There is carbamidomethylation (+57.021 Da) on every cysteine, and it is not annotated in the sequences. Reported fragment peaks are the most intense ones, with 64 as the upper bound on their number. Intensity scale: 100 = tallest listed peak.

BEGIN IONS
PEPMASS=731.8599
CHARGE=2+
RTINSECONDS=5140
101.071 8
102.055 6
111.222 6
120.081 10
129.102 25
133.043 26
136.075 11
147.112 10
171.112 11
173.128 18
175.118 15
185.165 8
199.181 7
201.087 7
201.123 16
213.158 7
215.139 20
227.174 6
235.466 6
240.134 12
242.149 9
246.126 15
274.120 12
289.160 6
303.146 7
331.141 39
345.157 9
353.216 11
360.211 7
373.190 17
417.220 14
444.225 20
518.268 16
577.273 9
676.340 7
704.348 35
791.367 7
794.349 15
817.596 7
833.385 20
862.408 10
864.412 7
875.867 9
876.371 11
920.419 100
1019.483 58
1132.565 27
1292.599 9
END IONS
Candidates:
1) VACLVSEWTGANR	0.99
Elemental formula: C62H99N19O20S | Monoisotopic mass: 1461.7034 Da | Mass error: +1.2 ppm | Matched intensity: 64% | Bonds covered: 10 of 12 | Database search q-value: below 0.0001 | Taxon: Bacillus atrophaeus | Precursor neutral mass: 1461.705 Da | Stretches of unproven order: V1-A2, G10-A11
Peak labels: 102.055: Imm-E; 133.043: Imm-C(cam); 171.112: b2; 175.118: y1; 185.165: LV-CO internal; 213.158: LV internal; 246.126: CL-CO internal; 274.120: CL internal; 289.160: y2; 303.146: a3; 331.141: b3; 345.157: ACL internal; 373.190: CLV internal; 417.220: y4; 444.225: b4; 518.268: y5; 704.348: y6; 833.385: y7; 920.419: y8; 1019.483: y9; 1132.565: y10; 1292.599: y11

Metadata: The sample was obtained from Bacillus atrophaeus ATCC 9372. The sample: strain: ATCC 9372; material: spores; extract: SDS-PAGE single band, trypsin digest. The digestion used trypsin. Instrument: Q Exactive HF.